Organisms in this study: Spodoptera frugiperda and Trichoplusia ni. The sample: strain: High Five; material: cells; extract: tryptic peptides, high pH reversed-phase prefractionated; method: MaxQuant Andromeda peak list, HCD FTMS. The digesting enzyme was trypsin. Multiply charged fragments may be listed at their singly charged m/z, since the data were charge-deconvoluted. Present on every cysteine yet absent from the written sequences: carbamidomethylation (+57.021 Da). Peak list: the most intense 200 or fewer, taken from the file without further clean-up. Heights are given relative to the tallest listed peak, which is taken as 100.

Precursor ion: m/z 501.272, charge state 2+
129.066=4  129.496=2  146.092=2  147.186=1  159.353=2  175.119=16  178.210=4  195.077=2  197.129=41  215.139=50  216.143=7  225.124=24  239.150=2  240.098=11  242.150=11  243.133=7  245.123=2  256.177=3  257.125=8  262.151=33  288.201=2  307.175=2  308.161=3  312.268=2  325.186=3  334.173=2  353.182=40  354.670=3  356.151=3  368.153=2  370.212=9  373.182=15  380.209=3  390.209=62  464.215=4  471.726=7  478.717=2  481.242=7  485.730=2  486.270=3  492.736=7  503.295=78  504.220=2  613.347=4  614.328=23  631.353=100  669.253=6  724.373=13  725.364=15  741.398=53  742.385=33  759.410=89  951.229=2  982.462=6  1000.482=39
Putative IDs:
1) ELQQLQSR: 99%
Mods: none | Molecular formula: C41H72N14O15 | Share of listed intensity explained: 76% | Bonds covered: 6 of 7 | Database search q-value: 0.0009 | Species: Trichoplusia ni | Observed mass: 1000.529 Da
Interpreted peaks: 175.12 y_1; 215.14 a_2; 216.14 a_2 iso1; 225.12 b_2-H2O; 242.15 int(LQ); 243.13 b_2; 245.12 y_2-NH3; 257.13 int(QQ); 262.15 y_2; 307.18 y_5-H2O++; 353.18 b_3-H2O; 373.18 y_3-NH3; 380.21 y_6++; 390.21 y_3; 481.24 b_4-H2O; 486.27 y_4-NH3; 503.30 y_4; 613.35 y_5-H2O; 614.33 y_5-NH3; 631.35 y_5; 741.40 y_6-H2O; 742.39 y_6-NH3; 759.41 y_6